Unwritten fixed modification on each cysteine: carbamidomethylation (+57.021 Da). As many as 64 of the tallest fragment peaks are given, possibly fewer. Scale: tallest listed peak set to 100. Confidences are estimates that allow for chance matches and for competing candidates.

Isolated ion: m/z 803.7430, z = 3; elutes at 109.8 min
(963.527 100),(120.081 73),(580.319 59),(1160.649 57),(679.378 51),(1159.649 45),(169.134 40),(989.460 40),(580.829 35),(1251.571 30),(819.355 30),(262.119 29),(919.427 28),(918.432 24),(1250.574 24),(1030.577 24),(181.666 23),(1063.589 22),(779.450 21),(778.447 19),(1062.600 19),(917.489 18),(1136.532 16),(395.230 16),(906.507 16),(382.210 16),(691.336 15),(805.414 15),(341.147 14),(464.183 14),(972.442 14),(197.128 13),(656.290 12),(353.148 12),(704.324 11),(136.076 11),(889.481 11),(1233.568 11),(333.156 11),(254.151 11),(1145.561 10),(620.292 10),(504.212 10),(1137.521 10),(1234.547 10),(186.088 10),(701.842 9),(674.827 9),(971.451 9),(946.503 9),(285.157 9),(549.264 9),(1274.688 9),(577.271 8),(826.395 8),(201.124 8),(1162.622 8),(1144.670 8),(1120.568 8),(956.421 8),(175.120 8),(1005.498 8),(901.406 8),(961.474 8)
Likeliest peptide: YPNETVDVAFNPVGQVVGQFTK
Conf.: 99%
Elemental formula: C110H165N27O34; Theoretical neutral mass: 2408.2012 Da; Backbone bonds with an ion: 14 of 21; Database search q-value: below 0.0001; Protein: Uncharacterized protein (Rv1894c, O07738); Location: 324-345; Taxon: Mycobacterium tuberculosis; Precursor neutral mass: 2408.207 Da
What each peak is:
(963.527 100) [y9],(120.081 73) [immonium F],(580.319 59) [y5],(1160.649 57) [y11 isotope],(679.378 51) [y6],(1159.649 45) [y11],(169.134 40) [int. PV-CO],(989.460 40) [b9],(580.829 35) [?],(1251.571 30) [b11 isotope],(819.355 30) [b7],(262.119 29) [int. FN],(919.427 28) [?],(918.432 24) [b8],(1250.574 24) [b11],(1030.577 24) [?],(181.666 23) [?],(1063.589 22) [?],(779.450 21) [?],(778.447 19) [y7],(1062.600 19) [y10],(917.489 18) [?],(1136.532 16) [b10],(395.230 16) [y3],(906.507 16) [y8],(382.210 16) [int. PVGQ],(691.336 15) [?],(805.414 15) [?],(341.147 14) [int. PNE],(464.183 14) [?],(972.442 14) [b9-NH3],(197.128 13) [int. PV],(656.290 12) [int. PNETVD],(353.148 12) [?],(704.324 11) [b6],(136.076 11) [immonium Y],(889.481 11) [y8-NH3],(1233.568 11) [?],(333.156 11) [int. AFN],(254.151 11) [int. PVG],(1145.561 10) [?],(620.292 10) [?],(504.212 10) [b4],(1137.521 10) [?],(1234.547 10) [?],(186.088 10) [int. GQ],(701.842 9) [?],(674.827 9) [?],(971.451 9) [b9-H2O],(946.503 9) [y9-NH3],(285.157 9) [int. VGQ],(549.264 9) [?],(1274.688 9) [?],(577.271 8) [?],(826.395 8) [?],(201.124 8) [int. TV],(1162.622 8) [?],(1144.670 8) [?],(1120.568 8) [?],(956.421 8) [?],(175.120 8) [?],(1005.498 8) [?],(901.406 8) [b8-NH3],(961.474 8) [?]

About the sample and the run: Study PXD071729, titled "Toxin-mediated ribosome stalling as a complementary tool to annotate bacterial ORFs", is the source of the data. Derived from Mycobacterium tuberculosis H37Rv. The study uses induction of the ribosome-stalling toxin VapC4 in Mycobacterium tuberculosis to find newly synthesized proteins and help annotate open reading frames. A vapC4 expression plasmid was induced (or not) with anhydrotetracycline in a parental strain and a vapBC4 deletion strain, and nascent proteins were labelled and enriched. Proteins were proteolysed with trypsin. Recorded on Orbitrap Eclipse.